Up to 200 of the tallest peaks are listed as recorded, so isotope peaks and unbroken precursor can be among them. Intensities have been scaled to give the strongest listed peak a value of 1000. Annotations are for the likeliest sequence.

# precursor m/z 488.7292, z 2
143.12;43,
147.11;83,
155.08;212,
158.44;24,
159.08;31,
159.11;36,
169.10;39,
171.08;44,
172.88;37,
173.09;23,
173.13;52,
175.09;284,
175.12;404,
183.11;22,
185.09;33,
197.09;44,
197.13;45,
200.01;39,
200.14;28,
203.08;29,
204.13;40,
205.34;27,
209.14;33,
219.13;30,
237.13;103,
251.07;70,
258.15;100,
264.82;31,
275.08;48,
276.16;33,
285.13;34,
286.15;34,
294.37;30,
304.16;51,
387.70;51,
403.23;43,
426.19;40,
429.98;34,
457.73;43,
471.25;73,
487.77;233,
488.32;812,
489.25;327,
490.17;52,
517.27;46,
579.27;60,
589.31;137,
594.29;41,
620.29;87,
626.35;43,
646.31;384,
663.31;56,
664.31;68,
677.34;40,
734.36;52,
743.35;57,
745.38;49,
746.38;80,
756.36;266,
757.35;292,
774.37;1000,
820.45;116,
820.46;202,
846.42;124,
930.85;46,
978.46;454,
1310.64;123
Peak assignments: 175.12 = y1; 304.16 = y2; 403.23 = y3; 517.27 = y4; 646.31 = y5; 774.37 = y6; 387.70 = y6++; 203.08 = b2; 286.15 = y2-H2O; 756.36 = y6-H2O; 757.35 = y6-NH3; 175.09 = a2
Likeliest peptide: AMQENVER - confident, 99%
PTMs: none; Monoisotopic mass: 975.4444 Da; Precursor error: -0.5 ppm; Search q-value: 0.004; Neutral mass: 975.444 Da; Residues the ladder does not order: A1-M2

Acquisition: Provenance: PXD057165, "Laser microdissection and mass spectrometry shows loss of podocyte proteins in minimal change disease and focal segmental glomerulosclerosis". The specimen is from Homo sapiens. Conditions of this sample: material: kidney glomeruli (laser-microdissected, FFPE biopsy); clinical group: control (time zero kidney transplant). Digestion: trypsin. For these measurements the instrument was Q Exactive.